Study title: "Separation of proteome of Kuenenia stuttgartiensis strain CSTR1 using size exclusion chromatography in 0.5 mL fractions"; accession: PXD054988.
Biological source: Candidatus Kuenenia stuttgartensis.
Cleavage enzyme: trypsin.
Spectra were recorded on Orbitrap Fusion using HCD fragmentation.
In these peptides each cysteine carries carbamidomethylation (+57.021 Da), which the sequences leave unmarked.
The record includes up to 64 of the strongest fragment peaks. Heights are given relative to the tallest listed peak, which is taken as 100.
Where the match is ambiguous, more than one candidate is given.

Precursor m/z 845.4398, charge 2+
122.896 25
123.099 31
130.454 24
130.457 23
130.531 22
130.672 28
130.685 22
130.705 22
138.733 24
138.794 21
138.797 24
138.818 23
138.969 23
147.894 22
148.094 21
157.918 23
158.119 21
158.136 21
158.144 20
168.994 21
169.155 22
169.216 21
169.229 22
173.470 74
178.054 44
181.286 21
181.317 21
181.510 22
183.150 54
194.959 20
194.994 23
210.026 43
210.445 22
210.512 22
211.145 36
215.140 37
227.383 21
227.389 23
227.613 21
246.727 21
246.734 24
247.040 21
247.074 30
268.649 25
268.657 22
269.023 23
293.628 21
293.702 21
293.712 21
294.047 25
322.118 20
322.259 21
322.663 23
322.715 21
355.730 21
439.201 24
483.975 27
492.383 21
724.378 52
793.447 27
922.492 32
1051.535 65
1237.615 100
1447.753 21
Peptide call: ELPLWEEYQELIK (0.75)
Neutral mass: 1688.865 Da
Assignments: 215.140: a2, 724.378: y11²⁺, 793.447: y6, 922.492: y7, 1051.535: y8, 1237.615: y9, 1447.753: y11